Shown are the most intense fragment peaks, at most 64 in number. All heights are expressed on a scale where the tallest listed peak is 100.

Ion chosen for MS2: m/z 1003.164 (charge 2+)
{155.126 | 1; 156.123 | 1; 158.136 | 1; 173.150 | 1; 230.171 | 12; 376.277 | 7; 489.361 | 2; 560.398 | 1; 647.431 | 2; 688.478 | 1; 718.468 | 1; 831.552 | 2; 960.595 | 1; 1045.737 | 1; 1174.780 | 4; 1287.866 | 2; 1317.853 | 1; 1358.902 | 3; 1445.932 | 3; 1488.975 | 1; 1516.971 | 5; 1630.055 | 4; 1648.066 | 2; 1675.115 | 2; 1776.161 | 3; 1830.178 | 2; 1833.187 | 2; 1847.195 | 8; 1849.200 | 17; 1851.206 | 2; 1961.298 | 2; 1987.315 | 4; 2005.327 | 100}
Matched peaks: 376.277 -> y1; 489.361 -> y2; 560.398 -> y3; 647.431 -> y4; 718.468 -> y5; 831.552 -> y6; 960.595 -> y7; 1317.853 -> y8; 1675.115 -> y9; 688.478 -> b2; 1045.737 -> b3; 1174.780 -> b4; 1287.866 -> b5; 1358.902 -> b6; 1445.932 -> b7; 1516.971 -> b8; 1630.055 -> b9; 1488.975 -> a8; 2005.327 -> parent; 230.171 -> tag ion
Likeliest peptide: (+229.16)-TK(+229.16)K(+229.16)ELASALK(+229.16)
Match confidence: 99%
Molecular formula: C80[13C]16H169N17[15N]4O23
Intensity explained: 77%
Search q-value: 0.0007
Residues whose order the peaks leave open: none

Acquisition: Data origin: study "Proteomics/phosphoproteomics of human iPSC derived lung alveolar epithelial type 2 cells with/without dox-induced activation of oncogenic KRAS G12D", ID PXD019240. Sample from Homo sapiens. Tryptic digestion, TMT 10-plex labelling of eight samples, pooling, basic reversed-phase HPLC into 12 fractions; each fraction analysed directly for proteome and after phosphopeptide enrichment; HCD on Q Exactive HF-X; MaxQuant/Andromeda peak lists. Experimental condition: strain: iPSC line with NKX2-1 GFP and SFTPC tdTomato reporters; material: iPSC-derived alveolar epithelial type 2 cells; genotype: doxycycline-inducible KRAS G12D in AAVS1; extract: whole proteome; tmt mix: doxycycline vs vehicle. Proteolysis was carried out with trypsin. Spectrometer: Q Exactive HF-X. Fragment peaks have been charge-reduced to 1+ wherever their charge could be determined.